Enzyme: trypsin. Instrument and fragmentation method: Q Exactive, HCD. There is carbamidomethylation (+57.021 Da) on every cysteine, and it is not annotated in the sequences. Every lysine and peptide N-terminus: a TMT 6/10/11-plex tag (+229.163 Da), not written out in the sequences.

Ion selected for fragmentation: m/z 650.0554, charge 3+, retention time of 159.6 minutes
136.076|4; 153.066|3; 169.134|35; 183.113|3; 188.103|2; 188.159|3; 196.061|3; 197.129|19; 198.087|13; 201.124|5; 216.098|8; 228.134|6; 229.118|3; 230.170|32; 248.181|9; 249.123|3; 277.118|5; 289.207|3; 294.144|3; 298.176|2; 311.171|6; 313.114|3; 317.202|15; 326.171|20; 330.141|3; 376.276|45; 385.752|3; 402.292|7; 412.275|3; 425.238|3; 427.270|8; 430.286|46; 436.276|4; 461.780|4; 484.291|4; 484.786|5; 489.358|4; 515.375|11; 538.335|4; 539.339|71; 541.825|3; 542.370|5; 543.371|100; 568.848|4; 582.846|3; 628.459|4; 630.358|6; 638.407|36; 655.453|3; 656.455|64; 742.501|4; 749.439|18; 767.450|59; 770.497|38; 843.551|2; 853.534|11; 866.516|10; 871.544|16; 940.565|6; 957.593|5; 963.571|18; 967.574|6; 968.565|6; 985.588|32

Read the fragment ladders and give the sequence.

The neutral mass is 1947.144 Da for the 3+ precursor at m/z 650.0554.

y ladder, read from the C-terminal end, beginning with water plus a proton (19.018):
y1 376.276: +357.258 = K(+229.16)
y2 539.339: +163.063 = Y
y3 638.407: +99.068 = V
y4 767.450: +129.043 = E
y5 866.516: +99.066 = V
y6 963.571: +97.055 = P
From the last y ion up to MH+: 984.58 = a gap, left open

Stepping through the b ions from the N-terminus, beginning from a proton (1.007):
b1 317.202: +316.195 = S with the terminal +229.16
b2 430.286: +113.084 = L/I
b3 543.371: +113.085 = L/I
b4 656.455: +113.084 = L/I
b5 770.497: +114.042 = N
b6 871.544: +101.047 = T
b7 985.588: +114.044 = N

The matching peptide is SLIINTNPVEVYK; 1947.145 Da is its calculated mass. The mass differences alone cannot distinguish L from I.

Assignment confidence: firm
Explained peaks: 136.076 = immonium Y, 169.134 = internal-PV-CO, 188.103 = internal-NT-CO, 197.129 = internal-PV, 198.087 = internal-NT-H2O, 201.124 = internal-VE-CO, 216.098 = internal-NT, 228.134 = internal-IN, 229.118 = internal-VE, 230.170 = intact tag, 289.207 = a1, 311.171 = internal-NPV, 317.202 = b1, 326.171 = internal-PVE, 330.141 = internal-NTN, 376.276 = y1, 402.292 = a2, 412.275 = b2-H2O, 425.238 = internal-PVEV, 430.286 = b2, 515.375 = a3, 539.339 = y2, 543.371 = b3, 628.459 = a4, 638.407 = y3, 656.455 = b4, 742.501 = a5, 749.439 = y4-H2O, 767.450 = y4, 770.497 = b5, 843.551 = a6, 853.534 = b6-H2O, 866.516 = y5, 871.544 = b6, 957.593 = a7, 963.571 = y6, 967.574 = b7-H2O, 968.565 = b7-NH3, 985.588 = b7